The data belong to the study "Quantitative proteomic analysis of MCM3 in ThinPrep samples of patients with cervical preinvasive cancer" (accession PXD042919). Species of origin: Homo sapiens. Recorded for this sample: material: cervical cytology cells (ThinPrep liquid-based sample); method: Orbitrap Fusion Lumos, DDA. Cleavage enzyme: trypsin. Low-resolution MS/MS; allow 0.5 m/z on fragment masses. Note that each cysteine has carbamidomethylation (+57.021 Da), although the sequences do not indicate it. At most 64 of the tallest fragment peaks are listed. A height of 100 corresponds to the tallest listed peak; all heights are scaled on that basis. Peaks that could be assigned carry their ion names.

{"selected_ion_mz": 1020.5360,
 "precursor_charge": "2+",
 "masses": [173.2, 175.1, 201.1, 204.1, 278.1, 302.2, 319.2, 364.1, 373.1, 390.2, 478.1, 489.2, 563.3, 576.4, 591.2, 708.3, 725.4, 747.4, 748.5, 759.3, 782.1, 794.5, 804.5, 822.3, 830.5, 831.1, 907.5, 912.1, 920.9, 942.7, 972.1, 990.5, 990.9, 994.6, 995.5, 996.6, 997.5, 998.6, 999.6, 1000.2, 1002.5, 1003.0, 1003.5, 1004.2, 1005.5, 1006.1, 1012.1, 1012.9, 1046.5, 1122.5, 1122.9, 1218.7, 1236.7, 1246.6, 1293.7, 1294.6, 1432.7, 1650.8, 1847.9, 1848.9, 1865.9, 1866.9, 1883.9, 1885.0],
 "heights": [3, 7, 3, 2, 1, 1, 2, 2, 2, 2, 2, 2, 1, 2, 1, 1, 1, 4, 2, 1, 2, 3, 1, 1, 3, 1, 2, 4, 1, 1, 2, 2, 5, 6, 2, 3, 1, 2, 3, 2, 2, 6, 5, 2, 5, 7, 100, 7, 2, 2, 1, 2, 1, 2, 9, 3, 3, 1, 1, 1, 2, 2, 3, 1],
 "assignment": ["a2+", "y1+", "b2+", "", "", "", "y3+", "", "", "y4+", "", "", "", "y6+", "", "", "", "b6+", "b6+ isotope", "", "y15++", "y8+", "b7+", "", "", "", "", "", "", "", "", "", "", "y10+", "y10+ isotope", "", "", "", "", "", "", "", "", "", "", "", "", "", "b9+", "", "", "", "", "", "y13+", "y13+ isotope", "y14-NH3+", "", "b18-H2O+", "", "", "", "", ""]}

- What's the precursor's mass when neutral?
  2039.057 Da, which is the difference m/z − 1.00728 multiplied by 2.

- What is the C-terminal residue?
  Arginine, R.

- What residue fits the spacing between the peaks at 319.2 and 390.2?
  The interval measures 71.0 and matches alanine (A), residue mass 71.0.

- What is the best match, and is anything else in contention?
  SLYNLRGNKSISMSVAGSR
Confidence: almost certain, 99%
Not ruled out: none found

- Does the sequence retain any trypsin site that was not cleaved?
  2, on the C-terminal side of R6 and K9.